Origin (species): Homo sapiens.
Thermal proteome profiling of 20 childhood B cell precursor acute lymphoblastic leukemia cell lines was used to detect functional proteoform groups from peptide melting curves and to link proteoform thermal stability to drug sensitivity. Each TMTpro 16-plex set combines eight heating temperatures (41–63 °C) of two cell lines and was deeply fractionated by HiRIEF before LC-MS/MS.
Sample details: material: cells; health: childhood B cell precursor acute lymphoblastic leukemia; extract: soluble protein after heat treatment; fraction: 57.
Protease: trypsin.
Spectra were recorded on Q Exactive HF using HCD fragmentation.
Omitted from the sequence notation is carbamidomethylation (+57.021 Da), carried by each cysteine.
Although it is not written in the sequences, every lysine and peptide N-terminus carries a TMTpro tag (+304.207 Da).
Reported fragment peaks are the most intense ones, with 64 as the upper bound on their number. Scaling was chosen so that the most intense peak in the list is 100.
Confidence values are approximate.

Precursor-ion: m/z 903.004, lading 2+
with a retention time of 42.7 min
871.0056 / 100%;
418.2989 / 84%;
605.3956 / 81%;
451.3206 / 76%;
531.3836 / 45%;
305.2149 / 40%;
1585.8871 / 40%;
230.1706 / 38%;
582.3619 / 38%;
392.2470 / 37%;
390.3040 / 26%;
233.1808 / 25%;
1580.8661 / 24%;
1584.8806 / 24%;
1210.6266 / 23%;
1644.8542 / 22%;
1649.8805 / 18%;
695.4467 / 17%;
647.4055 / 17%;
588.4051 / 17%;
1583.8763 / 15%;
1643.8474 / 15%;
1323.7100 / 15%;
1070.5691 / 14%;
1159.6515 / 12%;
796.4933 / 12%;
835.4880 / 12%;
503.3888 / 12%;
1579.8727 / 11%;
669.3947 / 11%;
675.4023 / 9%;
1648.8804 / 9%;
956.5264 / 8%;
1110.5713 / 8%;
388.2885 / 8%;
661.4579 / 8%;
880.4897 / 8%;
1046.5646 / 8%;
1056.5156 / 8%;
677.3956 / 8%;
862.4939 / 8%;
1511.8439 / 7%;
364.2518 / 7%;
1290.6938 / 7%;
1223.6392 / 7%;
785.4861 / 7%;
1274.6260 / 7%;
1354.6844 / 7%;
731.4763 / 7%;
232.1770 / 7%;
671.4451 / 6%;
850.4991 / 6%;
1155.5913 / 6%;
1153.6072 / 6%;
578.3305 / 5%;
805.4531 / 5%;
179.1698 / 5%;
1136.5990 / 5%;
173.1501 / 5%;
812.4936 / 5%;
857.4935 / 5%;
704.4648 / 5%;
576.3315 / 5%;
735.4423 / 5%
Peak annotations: tag ion at 305.2149; a1 at 390.3040; b1 at 418.2989; y1 at 451.3206; a2 at 503.3888; b2 at 531.3836; y2 at 582.3619; b3 at 588.4051; b4-CH4SO at 671.4451; y3 at 695.4467; b4 at 735.4423; b5-CH4SO at 785.4861; y4 at 796.4933; parent-CH4SO(2+) at 871.0056; y5 at 956.5264; b7-CH4SO at 1046.5646; y6 at 1070.5691; b7 at 1110.5713; y7-CH4SO at 1153.6072; b8-CH4SO at 1159.6515; y8-CH4SO at 1210.6266; b8 at 1223.6392; y8 at 1274.6260; b9-CH4SO at 1290.6938; y9-CH4SO at 1323.7100; b9 at 1354.6844
Match: LIGM(+15.99)NCTLMK
Confidence in the match: almost certain
Mods: oxidation on M4
Chemical formula: C65[13C]14H139N15[15N]4O21S3
Theoretical neutral mass: 1803.9906 Da
Share of listed intensity explained: 53%
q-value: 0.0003
Protein: Ribonucleoside-diphosphate reductase subunit M2 (RRM2, P31350)
Position in protein: 312-321
Observed mass: 1803.993 Da
Order taken from the database: none